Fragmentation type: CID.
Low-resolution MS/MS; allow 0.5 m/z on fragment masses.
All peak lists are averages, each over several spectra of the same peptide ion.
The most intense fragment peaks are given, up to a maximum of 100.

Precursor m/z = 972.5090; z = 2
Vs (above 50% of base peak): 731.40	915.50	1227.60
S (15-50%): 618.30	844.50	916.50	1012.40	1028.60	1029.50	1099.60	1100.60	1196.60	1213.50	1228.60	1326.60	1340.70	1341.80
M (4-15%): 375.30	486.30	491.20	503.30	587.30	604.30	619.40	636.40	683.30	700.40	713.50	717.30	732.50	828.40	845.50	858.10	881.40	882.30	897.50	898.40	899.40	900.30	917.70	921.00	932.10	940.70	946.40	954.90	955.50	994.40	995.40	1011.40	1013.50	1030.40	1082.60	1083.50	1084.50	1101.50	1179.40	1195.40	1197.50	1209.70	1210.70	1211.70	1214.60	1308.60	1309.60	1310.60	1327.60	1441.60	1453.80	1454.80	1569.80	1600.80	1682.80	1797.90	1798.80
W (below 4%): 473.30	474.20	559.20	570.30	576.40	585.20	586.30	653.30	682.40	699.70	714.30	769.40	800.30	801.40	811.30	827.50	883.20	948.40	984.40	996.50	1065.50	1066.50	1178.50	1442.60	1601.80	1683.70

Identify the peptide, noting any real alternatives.
NDNM[Oxidation]IIQAIAILDQLDK
Reliability: almost certain, 99%
Other contenders: none

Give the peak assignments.
y3 375.30, b4-NH3 474.20, y4-NH3 486.30, b4 491.20, y4 503.30, b5-H2O 586.30, b5-NH3 587.30, b5 604.30, y5 618.30, y5 13C 619.40, b6-NH3 700.40, b6 717.30, y6 731.40, y6 13C 732.50, b7-NH3 828.40, y7 844.50, y15++ 858.10, y8-H2O 897.50, b8-NH3 899.40, b8-NH3 13C 900.30, y8 915.50, b9-NH3 1012.40, b9-NH3 13C 1013.50, y9 1028.60, b10-NH3 1083.50, b10-NH3 13C 1084.50, y10 1099.60, b11-NH3 1196.60, b11-NH3 13C 1197.50, y11-H2O 1209.70, y11-NH3 1210.70, y11-NH3 13C 1211.70, b11 1213.50, b11 13C 1214.60, y11 1227.60, y11 13C 1228.60, b12-H2O 1308.60, b12-NH3 1309.60, b12-NH3 13C 1310.60, b12 1326.60, b12 13C 1327.60, y12 1340.70, y12 13C 1341.80, b13 1441.60, b13 13C 1442.60, y13 1453.80, y13 13C 1454.80, b14 1569.80, y14 1600.80, y14 13C 1601.80, b15 1682.80, b15 13C 1683.70, b16 1797.90, b16 13C 1798.80

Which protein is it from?
Nucleolar protein 56 (nop56, O94514), residues 166 to 182.